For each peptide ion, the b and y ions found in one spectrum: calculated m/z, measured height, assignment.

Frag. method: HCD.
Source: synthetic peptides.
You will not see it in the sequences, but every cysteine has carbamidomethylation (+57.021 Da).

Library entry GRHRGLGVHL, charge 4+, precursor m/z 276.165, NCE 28
132.102 : 23 = y1
169.768 : 19 = b4+++
176.098 : 9 = b3++
214.130 : 13 = b2
254.149 : 28 = b4++
269.161 : 60 = y2
282.659 : 32 = b5++
339.201 : 9 = b6++
351.189 : 8 = b3
367.712 : 100 = b7++
417.246 : 16 = b8++
425.251 : 14 = y4
734.417 : 7 = b7

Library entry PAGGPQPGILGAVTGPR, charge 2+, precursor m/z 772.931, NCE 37
169.097 : 12 = b2
175.119 : 7 = y1
226.119 : 50 = b3
272.172 : 3 = y2
283.140 : 31 = b4
329.193 : 6 = y3
380.193 : 6 = b5
430.241 : 4 = y4
508.251 : 11 = b6
519.309 : 4 = y11++
529.309 : 3 = y5
600.346 : 4 = y6
657.368 : 18 = y7
770.452 : 22 = y8
775.410 : 2 = b9
883.536 : 4 = y9
940.557 : 11 = y10
1037.610 : 100 = y11
1165.669 : 5 = y12
1262.722 : 9 = y13
1319.743 : 4 = y14
1376.765 : 5 = y15
1447.802 : 3 = y16

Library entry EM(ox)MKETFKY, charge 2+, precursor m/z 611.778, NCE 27
182.081 : 47 = y1
277.085 : 37 = b2
310.176 : 100 = y2
408.126 : 14 = b3
408.219 : 6 = y6++
457.245 : 15 = y3
521.241 : 83 = b8++
536.221 : 7 = b4
547.256 : 28 = y8++
558.292 : 24 = y4
665.263 : 22 = b5
687.335 : 27 = y5
815.430 : 35 = y6
913.379 : 76 = b7
946.470 : 78 = y7
1041.474 : 7 = b8

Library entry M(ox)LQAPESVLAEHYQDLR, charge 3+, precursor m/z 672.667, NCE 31
175.119 : 11 = y1
261.127 : 28 = b2
288.203 : 100 = y2
389.185 : 44 = b3
403.230 : 5 = y3
416.209 : 6 = y6++
460.222 : 10 = b4
480.730 : 2 = y7++
516.249 : 4 = y8++
531.289 : 9 = y4
572.791 : 9 = y9++
622.325 : 4 = y10++
665.841 : 17 = y11++
686.318 : 1 = b6
694.352 : 22 = y5
730.362 : 8 = y12++
743.356 : 1 = b13++
773.350 : 1 = b7
778.889 : 76 = y13++
814.407 : 37 = y14++
831.411 : 31 = y6
872.418 : 1 = b8
878.437 : 5 = y15++
934.979 : 2 = y16++
960.453 : 25 = y7
1031.490 : 39 = y8
1144.575 : 33 = y9
1243.643 : 6 = y10
1330.675 : 8 = y11
1459.718 : 3 = y12
1556.770 : 6 = y13
1627.807 : 1 = y14

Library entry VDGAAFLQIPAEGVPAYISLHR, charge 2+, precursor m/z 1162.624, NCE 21
175.119 : 6 = y1
312.178 : 8 = y2
512.294 : 7 = y4
674.351 : 17 = b7
802.409 : 21 = b8
915.493 : 66 = b9
956.028 : 5 = y17++
956.531 : 33 = y8
991.547 : 6 = y18++
1055.576 : 25 = y20++
1112.621 : 10 = y10
1212.626 : 6 = b12
1368.716 : 12 = b14
1409.754 : 100 = y13
1522.838 : 6 = y14
1650.896 : 8 = y15

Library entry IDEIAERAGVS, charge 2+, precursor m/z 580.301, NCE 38
106.050 : 7 = y1
205.118 : 3 = y2
229.118 : 100 = b2
262.140 : 1 = y3
333.177 : 1 = y4
345.182 : 1 = y7++
358.161 : 58 = b3
401.725 : 1 = y8++
414.217 : 2 = b7++
449.735 : 1 = b8++
471.245 : 2 = b4
478.246 : 1 = b9++
489.278 : 17 = y5
542.282 : 1 = b5
618.321 : 21 = y6
689.358 : 85 = y7
802.442 : 29 = y8
827.426 : 3 = b7
898.463 : 1 = b8
931.484 : 27 = y9
955.484 : 9 = b9
1046.511 : 33 = y10
1054.553 : 1 = b10

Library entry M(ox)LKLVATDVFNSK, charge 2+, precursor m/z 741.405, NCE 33
147.113 : 41 = y1
234.145 : 51 = y2
261.127 : 48 = b2
348.188 : 59 = y3
389.222 : 28 = b3
444.747 : 8 = b8++
495.256 : 56 = y4
502.306 : 53 = b4
594.325 : 49 = y5
601.374 : 29 = b5
611.346 : 35 = y11++
667.888 : 4 = y12++
810.399 : 33 = y7
881.436 : 99 = y8
888.486 : 38 = b8
980.505 : 100 = y9
987.554 : 23 = b9
1093.589 : 90 = y10
1221.684 : 24 = y11

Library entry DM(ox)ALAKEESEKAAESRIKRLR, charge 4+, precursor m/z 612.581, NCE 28
175.119 : 16 = y1
263.070 : 28 = b2
334.107 : 22 = b3
464.812 : 33 = y7++
515.306 : 22 = y13+++
558.320 : 16 = y14+++
564.852 : 5 = y9++
600.370 : 33 = y10++
644.032 : 33 = y16+++
664.418 : 11 = y11++
667.711 : 62 = y17+++
705.406 : 42 = y18+++
729.085 : 100 = y19+++
760.351 : 7 = b14++
775.365 : 7 = b7
901.498 : 9 = y15++

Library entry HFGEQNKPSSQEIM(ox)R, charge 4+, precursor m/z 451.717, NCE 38
175.119 : 100 = y1
218.123 : 6 = y3++
236.103 : 7 = b4++
285.135 : 100 = b2
322.154 : 60 = y2
342.156 : 27 = b3
435.238 : 47 = y3
471.199 : 37 = b4
546.279 : 15 = y9++
556.267 : 7 = y14+++
564.281 : 50 = y4
599.257 : 12 = b5
713.300 : 42 = b6
841.395 : 15 = b7

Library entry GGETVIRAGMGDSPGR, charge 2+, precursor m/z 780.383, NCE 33
115.050 : 1 = b2
175.119 : 13 = y1
232.140 : 1 = y2
244.093 : 4 = b3
329.193 : 9 = y3
345.140 : 6 = b4
416.225 : 100 = y4
444.209 : 6 = b5
502.241 : 2 = y10++
531.252 : 1 = y5
557.293 : 1 = b6
558.783 : 1 = y11++
588.274 : 4 = y6
608.317 : 2 = y12++
658.841 : 18 = y13++
713.394 : 6 = b7
719.314 : 2 = y7
776.336 : 7 = y8
784.431 : 1 = b8
841.453 : 1 = b9
847.373 : 10 = y9
972.493 : 2 = b10
1029.515 : 2 = b11
1144.542 : 60 = b12
1231.574 : 8 = b13
1385.648 : 3 = b15

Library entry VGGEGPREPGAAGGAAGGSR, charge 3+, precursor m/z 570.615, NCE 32
157.097 : 17 = b2
175.119 : 11 = y1
319.172 : 9 = y3
376.194 : 38 = y4
447.231 : 54 = y5
504.249 : 21 = b11++
518.268 : 14 = y6
575.290 : 32 = y7
596.789 : 10 = b14++
632.307 : 74 = b15++
632.311 : 74 = y8
655.832 : 12 = y15++
684.342 : 64 = y16++
703.348 : 32 = y9
774.385 : 12 = y10
777.374 : 47 = y18++
782.379 : 15 = b8
805.885 : 100 = y19++
936.453 : 10 = b10
1007.490 : 22 = b11

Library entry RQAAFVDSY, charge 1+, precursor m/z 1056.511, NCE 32
269.113 : 1 = y2
285.167 : 4 = b2
356.204 : 2 = b3
427.241 : 2 = b4
574.310 : 5 = b5
673.378 : 7 = b6
788.405 : 100 = b7
875.437 : 4 = b8

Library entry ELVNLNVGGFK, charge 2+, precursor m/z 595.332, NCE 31
147.113 : 16 = y1
243.134 : 65 = b2
254.150 : 2 = y5++
294.181 : 10 = y2
351.203 : 8 = y3
408.224 : 35 = y4
424.735 : 2 = y8++
456.245 : 4 = b4
474.269 : 5 = y9++
507.293 : 22 = y5
621.336 : 60 = y6
734.420 : 43 = y7
848.462 : 100 = y8
947.531 : 57 = y9